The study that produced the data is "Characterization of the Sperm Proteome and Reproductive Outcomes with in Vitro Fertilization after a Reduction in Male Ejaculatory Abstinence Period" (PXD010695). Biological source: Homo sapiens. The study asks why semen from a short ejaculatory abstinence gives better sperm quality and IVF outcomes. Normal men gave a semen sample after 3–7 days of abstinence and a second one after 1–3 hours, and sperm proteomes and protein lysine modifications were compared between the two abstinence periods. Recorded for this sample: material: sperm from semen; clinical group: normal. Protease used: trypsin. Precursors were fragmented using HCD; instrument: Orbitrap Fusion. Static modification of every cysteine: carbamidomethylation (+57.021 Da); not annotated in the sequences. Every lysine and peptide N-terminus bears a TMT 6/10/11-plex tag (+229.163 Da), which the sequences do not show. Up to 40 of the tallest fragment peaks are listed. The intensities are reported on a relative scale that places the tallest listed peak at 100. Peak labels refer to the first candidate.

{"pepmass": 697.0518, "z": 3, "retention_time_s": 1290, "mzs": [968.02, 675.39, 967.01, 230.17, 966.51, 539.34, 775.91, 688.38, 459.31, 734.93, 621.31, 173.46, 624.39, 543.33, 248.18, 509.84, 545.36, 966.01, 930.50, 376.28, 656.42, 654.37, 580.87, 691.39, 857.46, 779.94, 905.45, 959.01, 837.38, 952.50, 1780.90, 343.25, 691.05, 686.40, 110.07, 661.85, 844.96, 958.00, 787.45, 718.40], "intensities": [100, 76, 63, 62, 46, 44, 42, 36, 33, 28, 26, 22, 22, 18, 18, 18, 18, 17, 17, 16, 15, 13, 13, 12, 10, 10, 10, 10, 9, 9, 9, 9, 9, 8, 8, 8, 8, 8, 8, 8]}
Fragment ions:
intact tag 230.17
y1 376.28
y2 539.34
b3 621.31
y3 654.37
b7 2+ 661.85
prec-H2O 3+ 691.05
prec-H2O 3+ 13C 691.39
b8 2+ 718.40
y8 2+ 734.93
b9 2+ 775.91
b5 837.38
Rank 1: FEDSEKQIDYK
Est. probability: 0.99
Other possibilities: n/a
Monoisotopic mass: 2088.1348 Da
Intensity explained: 30%
Cleavages seen: 6 of 10
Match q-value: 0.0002
Protein: EF-hand domain-containing family member C2 (EFHC2, Q5JST6)
Position in protein: 682-692
Precursor neutral mass: 2088.134 Da